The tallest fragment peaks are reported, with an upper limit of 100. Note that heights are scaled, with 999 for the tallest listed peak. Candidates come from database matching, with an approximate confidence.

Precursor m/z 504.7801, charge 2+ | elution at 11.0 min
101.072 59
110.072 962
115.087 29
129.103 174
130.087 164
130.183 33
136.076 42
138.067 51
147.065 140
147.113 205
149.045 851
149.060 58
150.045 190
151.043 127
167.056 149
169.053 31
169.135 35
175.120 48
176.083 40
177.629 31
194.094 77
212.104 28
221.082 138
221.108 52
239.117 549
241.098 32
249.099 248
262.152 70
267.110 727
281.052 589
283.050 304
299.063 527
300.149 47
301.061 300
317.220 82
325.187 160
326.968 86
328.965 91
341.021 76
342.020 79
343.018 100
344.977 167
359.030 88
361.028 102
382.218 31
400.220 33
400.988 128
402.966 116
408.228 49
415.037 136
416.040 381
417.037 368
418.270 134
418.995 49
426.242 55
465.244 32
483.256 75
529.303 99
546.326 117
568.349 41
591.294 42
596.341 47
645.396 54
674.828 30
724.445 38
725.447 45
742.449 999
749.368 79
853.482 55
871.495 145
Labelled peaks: 147.113 -> y1+ +K; 317.220 -> y3+ +GL; 418.270 -> y4+ +T; 546.326 -> y5+ +Q; 645.396 -> y6+ +V; 742.449 -> y7+ +P; 871.495 -> y8+ +E; 267.110 -> b2+ +HE; 591.294 -> b5+ +PVQ; 749.368 -> b7+ +TG; 129.103 -> y1-H2O+; 130.087 -> y1-NH3+; 529.303 -> y5-NH3+; 724.445 -> y7-H2O+; 853.482 -> y8-H2O+; 249.099 -> b2-H2O+; 239.117 -> a2+; 325.187 -> PVQ internal; 400.220 -> QTGL internal; 483.256 -> PVQTG internal; 596.341 -> PVQTGL internal; 101.072 -> imm. Q; 110.072 -> imm. H
First choice: HEPVQTGLK (confident, 99%)
Formula: C44H73N13O14
Precursor mass error: +5.6 ppm
Intensity explained: 46%
Bonds covered: 8 of 8
Protein: ATP synthase subunit alpha, mitochondrial (ATP1, P07251)
Location: 180-188
Taxon: Saccharomyces cerevisiae
Measured neutral mass: 1007.546 Da

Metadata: The sample under study is from Saccharomyces cerevisiae. The proteins were cleaved with trypsin. The data were collected using HCD fragmentation.